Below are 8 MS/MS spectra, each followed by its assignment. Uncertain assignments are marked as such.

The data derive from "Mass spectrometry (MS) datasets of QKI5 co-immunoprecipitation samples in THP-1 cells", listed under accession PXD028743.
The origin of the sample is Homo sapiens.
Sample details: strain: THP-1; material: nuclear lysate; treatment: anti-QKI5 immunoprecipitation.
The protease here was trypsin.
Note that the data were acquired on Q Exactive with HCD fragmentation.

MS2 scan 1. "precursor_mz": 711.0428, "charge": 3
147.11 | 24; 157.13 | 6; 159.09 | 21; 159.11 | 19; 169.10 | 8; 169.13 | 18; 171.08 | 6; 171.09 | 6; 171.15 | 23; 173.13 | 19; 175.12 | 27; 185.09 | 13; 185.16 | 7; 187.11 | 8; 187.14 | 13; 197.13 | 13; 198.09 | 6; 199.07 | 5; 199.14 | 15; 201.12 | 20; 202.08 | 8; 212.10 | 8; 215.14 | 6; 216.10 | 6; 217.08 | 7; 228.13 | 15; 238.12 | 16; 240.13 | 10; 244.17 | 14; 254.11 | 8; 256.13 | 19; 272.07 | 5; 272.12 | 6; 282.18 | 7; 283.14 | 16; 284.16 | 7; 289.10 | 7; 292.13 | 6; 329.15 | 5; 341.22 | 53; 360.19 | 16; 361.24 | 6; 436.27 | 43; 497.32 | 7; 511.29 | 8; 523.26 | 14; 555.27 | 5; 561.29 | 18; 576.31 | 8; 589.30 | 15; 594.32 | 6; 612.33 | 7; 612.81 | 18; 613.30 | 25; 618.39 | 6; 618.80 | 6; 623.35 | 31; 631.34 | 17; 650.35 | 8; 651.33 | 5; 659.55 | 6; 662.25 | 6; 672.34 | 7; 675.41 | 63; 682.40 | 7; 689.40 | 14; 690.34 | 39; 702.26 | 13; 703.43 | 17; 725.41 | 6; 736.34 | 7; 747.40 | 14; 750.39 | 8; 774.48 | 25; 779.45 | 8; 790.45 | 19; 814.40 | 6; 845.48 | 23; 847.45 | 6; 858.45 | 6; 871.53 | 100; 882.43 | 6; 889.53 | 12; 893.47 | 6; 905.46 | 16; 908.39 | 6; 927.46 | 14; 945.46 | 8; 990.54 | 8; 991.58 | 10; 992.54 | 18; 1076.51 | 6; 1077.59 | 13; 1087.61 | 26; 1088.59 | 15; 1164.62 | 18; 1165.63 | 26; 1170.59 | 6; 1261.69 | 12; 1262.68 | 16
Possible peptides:
- IVM(ox)TQTPASVSEPVGGTVTIK - 99%
Molecular formula: C92H159N23O32S
Error: -8.3 ppm
Cleavage: one end was not made by the enzyme
Peak annotations: 147.11: y1 | 361.24: y3 | 618.39: y6 | 675.41: y7 | 774.48: y8 | 871.53: y9 | 436.27: y9++ | 1087.61: y11 | 360.19: b3 | 589.30: b5 | 690.34: b6 | 858.45: b8 | 945.46: b9 | 672.34: b6-H2O | 927.46: b9-H2O | 185.16: a2 | 198.09: int(GGT-H2O) | 216.10: int(GGT) | 238.12: int(PAS-H2O) | 256.13: int(PAS)

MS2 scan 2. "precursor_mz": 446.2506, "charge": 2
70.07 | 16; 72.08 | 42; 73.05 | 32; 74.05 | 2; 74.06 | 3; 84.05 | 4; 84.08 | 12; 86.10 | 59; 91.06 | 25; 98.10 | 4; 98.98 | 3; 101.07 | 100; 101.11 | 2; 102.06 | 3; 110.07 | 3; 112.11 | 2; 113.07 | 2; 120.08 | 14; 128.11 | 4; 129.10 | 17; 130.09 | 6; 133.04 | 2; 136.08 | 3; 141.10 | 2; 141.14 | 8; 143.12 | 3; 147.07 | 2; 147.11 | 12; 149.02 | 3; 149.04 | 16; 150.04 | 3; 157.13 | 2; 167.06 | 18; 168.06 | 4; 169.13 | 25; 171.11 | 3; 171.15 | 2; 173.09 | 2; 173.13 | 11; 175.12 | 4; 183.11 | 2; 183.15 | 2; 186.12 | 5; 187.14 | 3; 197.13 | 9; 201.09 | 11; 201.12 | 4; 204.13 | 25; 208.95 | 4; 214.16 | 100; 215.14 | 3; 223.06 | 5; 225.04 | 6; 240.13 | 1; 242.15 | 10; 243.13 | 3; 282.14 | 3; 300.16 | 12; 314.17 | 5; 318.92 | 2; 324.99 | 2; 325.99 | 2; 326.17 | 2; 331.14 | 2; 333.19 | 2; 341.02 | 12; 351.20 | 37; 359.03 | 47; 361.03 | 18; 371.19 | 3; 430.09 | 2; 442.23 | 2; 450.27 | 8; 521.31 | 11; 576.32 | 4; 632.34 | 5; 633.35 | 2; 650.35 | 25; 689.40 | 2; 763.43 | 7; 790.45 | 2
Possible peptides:
- (cam)-ALEAVFGK - 90%
Molecular formula: C41H66N10O12
Error: +0.5 ppm
Species: Homo sapiens
Peak annotations: 147.11: y1 | 204.13: y2 | 351.20: y3 | 450.27: y4 | 521.31: y5 | 650.35: y6 | 763.43: y7 | 242.15: b2 | 371.19: b3 | 442.23: b4 | 129.10: y1-H2O | 130.09: y1-NH3 | 186.12: y2-H2O | 333.19: y3-H2O | 632.34: y6-H2O | 101.07: a1 | 214.16: a2 | 143.12: int(AV-CO) | 171.11: int(AV) | 173.09: int(EA-CO) | 201.09: int(EA) | 215.14: int(LE-CO) | 243.13: int(LE) | 282.14: int(EAV-H2O) | 300.16: int(EAV) | 314.17: int(LEA) | 72.08: imm V | 84.05: imm E-H2O | 84.08: imm K-NH3 | 86.10: imm L/I | 101.11: imm K | 102.06: imm E | 120.08: imm F

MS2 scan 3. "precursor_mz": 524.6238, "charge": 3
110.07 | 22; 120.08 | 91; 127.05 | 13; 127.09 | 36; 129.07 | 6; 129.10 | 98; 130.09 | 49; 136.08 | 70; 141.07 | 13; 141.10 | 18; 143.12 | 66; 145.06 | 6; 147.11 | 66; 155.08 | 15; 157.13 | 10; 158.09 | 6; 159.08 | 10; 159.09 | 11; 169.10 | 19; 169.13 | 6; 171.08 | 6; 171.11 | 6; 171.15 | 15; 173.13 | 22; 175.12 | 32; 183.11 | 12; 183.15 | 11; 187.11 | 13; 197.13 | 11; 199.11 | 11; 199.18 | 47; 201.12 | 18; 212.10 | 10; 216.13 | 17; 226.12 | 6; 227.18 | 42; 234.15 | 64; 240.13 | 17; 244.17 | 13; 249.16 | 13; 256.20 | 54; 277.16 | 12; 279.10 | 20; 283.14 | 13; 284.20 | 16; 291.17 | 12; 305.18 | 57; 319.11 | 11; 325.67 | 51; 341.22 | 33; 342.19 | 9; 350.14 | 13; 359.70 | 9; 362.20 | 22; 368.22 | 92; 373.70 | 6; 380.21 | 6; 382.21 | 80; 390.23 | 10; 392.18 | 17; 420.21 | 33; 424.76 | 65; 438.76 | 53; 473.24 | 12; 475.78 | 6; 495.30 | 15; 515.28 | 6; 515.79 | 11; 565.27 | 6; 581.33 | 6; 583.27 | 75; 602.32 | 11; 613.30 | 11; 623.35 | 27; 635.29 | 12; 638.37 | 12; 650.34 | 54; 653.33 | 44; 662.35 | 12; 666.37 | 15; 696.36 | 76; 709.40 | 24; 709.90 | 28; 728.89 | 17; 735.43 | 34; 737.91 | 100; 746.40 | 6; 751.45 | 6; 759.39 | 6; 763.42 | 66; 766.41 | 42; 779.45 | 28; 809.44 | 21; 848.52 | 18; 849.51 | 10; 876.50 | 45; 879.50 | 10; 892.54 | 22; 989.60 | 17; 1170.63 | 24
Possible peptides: no peptide assigned

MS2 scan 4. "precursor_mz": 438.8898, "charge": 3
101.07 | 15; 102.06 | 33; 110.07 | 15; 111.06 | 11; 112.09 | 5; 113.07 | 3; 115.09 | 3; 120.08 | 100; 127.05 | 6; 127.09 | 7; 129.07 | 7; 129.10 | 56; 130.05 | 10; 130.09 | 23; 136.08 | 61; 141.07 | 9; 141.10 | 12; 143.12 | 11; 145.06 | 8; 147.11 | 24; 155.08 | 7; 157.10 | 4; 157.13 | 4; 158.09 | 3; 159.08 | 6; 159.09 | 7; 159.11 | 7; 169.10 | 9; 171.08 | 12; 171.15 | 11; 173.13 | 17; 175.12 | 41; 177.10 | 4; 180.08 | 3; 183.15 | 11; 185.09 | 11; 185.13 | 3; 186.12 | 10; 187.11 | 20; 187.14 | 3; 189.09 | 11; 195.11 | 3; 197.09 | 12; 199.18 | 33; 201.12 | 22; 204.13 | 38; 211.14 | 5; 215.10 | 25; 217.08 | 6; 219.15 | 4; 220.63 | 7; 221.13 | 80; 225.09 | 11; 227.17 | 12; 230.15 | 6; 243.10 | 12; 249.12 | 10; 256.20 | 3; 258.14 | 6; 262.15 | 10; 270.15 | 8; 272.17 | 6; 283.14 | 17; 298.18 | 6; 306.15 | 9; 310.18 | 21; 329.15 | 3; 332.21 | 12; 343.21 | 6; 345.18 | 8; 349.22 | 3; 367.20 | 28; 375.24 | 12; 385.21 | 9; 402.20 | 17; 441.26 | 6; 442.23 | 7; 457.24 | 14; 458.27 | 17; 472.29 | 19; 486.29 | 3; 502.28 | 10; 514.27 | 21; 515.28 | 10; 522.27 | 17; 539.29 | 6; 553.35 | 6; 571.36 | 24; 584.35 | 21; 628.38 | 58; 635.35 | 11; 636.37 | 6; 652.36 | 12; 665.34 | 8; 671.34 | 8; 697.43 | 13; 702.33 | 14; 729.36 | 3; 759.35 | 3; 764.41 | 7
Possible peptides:
- (cam)-TKDIEDVFYK - 65%
- TKD(cam)IEDVFYK - 10%
These differ only in where the modification sits.
Peak annotations under the best match: 147.11: y1 | 310.18: y2 | 457.24: y3 | 671.34: y5 | 159.08: b1 | 402.20: b3 | 515.28: b4 | 258.14: b4++ | 759.35: b6 | 129.10: y1-H2O | 130.09: y1-NH3 | 539.29: y4-NH3 | 270.15: b2-NH3 | 102.06: imm E | 120.08: imm F | 136.08: imm Y

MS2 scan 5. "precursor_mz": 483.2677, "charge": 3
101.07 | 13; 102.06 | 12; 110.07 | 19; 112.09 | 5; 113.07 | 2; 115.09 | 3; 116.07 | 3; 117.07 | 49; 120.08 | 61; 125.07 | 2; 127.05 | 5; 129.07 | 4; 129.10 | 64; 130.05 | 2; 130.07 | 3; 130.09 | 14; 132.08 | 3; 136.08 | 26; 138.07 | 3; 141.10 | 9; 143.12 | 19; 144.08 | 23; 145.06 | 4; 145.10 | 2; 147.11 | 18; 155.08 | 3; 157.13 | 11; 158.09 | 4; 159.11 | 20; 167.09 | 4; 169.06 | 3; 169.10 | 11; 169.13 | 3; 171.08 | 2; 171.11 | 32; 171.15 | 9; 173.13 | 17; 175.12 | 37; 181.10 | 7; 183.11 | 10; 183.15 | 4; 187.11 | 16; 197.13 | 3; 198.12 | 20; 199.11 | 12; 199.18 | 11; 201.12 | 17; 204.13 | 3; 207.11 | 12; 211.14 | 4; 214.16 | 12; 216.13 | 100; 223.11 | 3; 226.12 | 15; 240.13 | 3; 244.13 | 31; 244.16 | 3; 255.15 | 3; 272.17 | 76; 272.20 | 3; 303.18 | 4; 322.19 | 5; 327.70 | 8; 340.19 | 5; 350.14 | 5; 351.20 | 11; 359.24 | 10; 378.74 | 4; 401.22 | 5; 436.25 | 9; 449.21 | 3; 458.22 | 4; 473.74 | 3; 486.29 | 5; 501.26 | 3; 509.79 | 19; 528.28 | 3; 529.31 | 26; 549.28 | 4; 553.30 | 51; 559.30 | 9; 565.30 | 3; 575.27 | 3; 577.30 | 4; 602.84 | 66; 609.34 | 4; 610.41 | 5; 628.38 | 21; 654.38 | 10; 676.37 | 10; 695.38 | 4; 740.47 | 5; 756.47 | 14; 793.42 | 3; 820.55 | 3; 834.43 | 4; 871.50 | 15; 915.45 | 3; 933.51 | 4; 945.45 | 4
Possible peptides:
- (cam)-SVVSFDKVKEPR - 90%
Molecular formula: C64H106N18O20
Error: -1.2 ppm
Species: Homo sapiens
Peak annotations: 175.12: y1 | 272.17: y2 | 401.22: y3 | 529.31: y4 | 628.38: y5 | 756.47: y6 | 378.74: y6++ | 871.50: y7 | 436.25: y7++ | 509.79: y8++ | 553.30: y9++ | 602.84: y10++ | 145.06: b1 | 244.13: b2 | 577.30: b5 | 158.09: y1-NH3 | 255.15: y2-NH3 | 226.12: b2-H2O | 117.07: a1 | 216.13: a2 | 159.11: int(VS-CO) | 169.10: int(VS-H2O) | 187.11: int(VS) | 350.14: int(SFD) | 449.21: int(VSFD) | 102.06: imm E | 112.09: imm R-NH3 | 120.08: imm F

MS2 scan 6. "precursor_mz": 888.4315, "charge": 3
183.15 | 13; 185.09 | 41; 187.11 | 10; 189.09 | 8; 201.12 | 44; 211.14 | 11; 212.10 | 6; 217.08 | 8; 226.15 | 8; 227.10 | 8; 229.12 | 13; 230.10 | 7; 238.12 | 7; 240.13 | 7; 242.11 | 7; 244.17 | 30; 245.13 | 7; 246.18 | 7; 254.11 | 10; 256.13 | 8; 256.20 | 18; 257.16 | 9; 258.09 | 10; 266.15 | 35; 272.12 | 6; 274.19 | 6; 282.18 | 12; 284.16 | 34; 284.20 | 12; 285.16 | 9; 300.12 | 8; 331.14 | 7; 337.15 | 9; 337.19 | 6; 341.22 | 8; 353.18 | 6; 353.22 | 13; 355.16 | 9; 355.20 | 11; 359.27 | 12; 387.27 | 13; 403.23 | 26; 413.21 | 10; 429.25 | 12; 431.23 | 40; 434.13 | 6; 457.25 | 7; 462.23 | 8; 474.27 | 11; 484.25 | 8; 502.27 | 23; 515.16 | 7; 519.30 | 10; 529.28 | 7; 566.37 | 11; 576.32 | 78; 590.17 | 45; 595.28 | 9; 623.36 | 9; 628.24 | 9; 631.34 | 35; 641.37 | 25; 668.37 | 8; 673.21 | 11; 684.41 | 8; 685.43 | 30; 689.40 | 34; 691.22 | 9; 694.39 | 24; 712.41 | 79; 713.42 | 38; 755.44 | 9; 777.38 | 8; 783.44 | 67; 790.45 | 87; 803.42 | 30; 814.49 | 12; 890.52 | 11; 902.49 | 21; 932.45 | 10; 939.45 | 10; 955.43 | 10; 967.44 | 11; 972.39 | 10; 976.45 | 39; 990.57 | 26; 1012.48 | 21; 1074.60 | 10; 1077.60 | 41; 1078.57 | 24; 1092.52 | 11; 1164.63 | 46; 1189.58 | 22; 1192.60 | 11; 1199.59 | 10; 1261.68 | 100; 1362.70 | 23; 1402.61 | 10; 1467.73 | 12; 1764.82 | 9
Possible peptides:
- PSVFPLAPC(cam)C(cam)GDTPSSTVTLGC(cam)LVK - 99%
Molecular formula: C115H187N29O37S3
Error: -2.9 ppm
Cleavage: one end was not made by the enzyme
Peak annotations: 246.18: y2 | 359.27: y3 | 519.30: y4 | 576.32: y5 | 689.40: y6 | 790.45: y7 | 990.57: y9 | 1077.60: y10 | 1164.63: y11 | 1261.68: y12 | 631.34: y12++ | 976.45: y18++ | 185.09: b2 | 284.16: b3 | 431.23: b4 | 641.37: b6 | 712.41: b7 | 1402.61: b13 | 502.27: y4-NH3 | 967.44: y18-H2O++ | 266.15: b3-H2O | 413.21: b4-H2O | 623.36: b6-H2O | 694.39: b7-H2O | 403.23: a4 | 684.41: a7 | 183.15: int(PL-CO) | 187.11: int(SV) | 189.09: int(ST) | 201.12: int(TV) | 211.14: int(PL) | 217.08: int(DT) | 230.10: int(PC(cam)-CO) | 245.13: int(FP) | 254.11: int(PSS-H2O) | 258.09: int(PC(cam)) | 272.12: int(PSS) | 282.18: int(PLA) | 331.14: int(LGC(cam)) | 429.25: int(FPLA) | 590.17: int(PC(cam)C(cam)GD) | 691.22: int(PC(cam)C(cam)GDT)

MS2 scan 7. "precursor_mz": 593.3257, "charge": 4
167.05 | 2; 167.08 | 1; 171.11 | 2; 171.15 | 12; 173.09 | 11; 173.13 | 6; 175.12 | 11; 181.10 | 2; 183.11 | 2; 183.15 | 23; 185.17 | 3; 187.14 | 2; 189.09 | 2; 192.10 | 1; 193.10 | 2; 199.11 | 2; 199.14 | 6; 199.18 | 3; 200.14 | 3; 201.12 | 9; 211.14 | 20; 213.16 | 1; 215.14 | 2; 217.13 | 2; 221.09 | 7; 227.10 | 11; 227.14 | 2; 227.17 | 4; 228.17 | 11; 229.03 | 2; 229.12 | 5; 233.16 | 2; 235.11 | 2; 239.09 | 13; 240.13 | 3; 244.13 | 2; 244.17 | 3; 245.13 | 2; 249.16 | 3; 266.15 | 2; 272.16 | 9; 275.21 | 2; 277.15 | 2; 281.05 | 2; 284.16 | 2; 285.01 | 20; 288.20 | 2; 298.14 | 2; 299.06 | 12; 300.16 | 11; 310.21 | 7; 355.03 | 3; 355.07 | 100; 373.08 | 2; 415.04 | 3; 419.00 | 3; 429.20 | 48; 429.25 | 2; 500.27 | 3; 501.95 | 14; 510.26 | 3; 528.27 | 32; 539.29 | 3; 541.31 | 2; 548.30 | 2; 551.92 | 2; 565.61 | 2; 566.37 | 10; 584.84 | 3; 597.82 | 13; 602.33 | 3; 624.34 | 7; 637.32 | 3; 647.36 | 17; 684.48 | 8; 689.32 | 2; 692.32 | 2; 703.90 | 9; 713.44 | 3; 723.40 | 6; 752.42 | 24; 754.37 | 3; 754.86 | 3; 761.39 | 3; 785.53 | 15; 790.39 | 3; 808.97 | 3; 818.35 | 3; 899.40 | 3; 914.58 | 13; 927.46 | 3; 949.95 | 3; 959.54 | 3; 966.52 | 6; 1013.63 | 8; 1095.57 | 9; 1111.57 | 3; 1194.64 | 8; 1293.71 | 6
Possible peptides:
- (cam)-IEEVPELPLVVEDKVEGYKK - 85%
Molecular formula: C108H176N24O35
Error: +0.3 ppm
Species: Homo sapiens
Peak annotations: 275.21: y2 | 624.34: y5 | 723.40: y6 | 966.52: y8 | 1095.57: y9 | 548.30: y9++ | 1194.64: y10 | 597.82: y10++ | 1293.71: y11 | 647.36: y11++ | 703.90: y12++ | 752.42: y13++ | 501.95: y13+++ | 808.97: y14++ | 171.11: b1 | 300.16: b2 | 429.20: b3 | 528.27: b4 | 754.37: b6 | 539.29: y9-H2O++ | 510.26: b4-H2O | 272.16: a2 | 500.27: a4 | 310.21: int(PLV)

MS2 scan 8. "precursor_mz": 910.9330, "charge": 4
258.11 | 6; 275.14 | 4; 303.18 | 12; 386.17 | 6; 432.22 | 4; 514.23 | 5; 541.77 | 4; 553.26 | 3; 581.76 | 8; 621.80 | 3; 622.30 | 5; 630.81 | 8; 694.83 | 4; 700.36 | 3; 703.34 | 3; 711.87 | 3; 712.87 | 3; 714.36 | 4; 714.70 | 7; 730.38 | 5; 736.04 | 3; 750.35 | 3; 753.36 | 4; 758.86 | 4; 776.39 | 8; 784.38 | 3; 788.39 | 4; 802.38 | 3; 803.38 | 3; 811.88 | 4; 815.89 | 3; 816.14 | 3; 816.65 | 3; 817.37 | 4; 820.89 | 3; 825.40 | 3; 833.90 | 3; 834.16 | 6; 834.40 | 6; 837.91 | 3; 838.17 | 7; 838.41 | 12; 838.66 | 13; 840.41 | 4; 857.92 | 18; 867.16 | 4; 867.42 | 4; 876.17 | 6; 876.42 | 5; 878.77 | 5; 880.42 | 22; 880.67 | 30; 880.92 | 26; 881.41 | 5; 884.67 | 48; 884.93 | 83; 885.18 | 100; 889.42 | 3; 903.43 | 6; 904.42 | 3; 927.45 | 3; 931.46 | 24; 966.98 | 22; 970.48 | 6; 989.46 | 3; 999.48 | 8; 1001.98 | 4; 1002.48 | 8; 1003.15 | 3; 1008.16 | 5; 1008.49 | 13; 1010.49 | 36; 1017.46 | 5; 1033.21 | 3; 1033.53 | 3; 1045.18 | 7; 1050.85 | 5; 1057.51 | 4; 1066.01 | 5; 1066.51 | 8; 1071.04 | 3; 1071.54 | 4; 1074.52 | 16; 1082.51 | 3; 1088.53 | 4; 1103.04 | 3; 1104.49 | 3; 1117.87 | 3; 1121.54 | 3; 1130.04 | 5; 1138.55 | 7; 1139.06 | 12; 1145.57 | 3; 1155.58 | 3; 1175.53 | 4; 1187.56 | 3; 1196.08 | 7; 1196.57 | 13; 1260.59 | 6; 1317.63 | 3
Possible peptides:
- ADAQQNKFNKDQQSAFYEILNM(cam)PNLNEEQR - 70%
Peak annotations: 303.18: y2 | 432.22: y3 | 788.39: y6 | 999.48: y8 | 1187.56: y9 | 258.11: b3 | 386.17: b4 | 514.23: b5 | 903.43: b8 | 1017.46: b9 | 1145.57: b10 | 1260.59: b11 | 630.81: b11++ | 694.83: b12++ | 758.86: b13++ | 802.38: b14++ | 881.41: b22+++ | 1010.49: y16-H2O++ | 621.80: b11-H2O++ | 622.30: b11-NH3++ | 750.35: b13-NH3++